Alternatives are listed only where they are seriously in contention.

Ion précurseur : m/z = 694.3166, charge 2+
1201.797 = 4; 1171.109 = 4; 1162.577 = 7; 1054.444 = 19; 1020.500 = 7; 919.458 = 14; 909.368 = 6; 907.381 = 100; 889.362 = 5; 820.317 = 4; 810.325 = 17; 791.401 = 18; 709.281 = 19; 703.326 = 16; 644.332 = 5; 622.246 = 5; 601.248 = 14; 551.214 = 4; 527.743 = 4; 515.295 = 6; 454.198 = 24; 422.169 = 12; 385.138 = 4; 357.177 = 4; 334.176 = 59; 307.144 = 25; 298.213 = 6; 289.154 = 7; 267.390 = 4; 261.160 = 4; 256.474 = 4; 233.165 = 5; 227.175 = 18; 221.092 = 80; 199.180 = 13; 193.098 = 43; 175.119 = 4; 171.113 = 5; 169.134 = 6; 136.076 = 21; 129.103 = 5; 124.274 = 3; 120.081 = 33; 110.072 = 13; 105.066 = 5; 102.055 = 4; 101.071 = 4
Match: GYLFPTSAEDC(cam)K (0.99)
Modifications: carbamidomethylation on C11
Chemical formula: C61H90N14O21S
Calculated monoisotopic mass: 1386.6126 Da
Cleavages seen: 9 of 11
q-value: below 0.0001
Protein match: 7-dehydrocholesterol reductase (Dhcr7, O88455)
Protein positions: 195-206
Organism: Mus musculus
Observed mass: 1386.619 Da
Order taken from the database: G1-Y2, C11-K12
Annotation: y2 307.144, y3 422.169, y4 551.214, y5 622.246, y6 709.281, y7 810.325, y8 907.381, y8++ 454.198, y9 1054.444, b2 221.092, b3 334.176, y1-H2O 129.103, y8-H2O 889.362, a2 193.098, LF-CO internal 233.165, LF internal 261.160, PTSA internal 357.177, PTSAED internal 601.248, immonium E 102.055, immonium F 120.081, immonium Y 136.076

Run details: Sample origin: Mus musculus. Proteolytic enzyme: trypsin. Instrument: Q Exactive, HCD.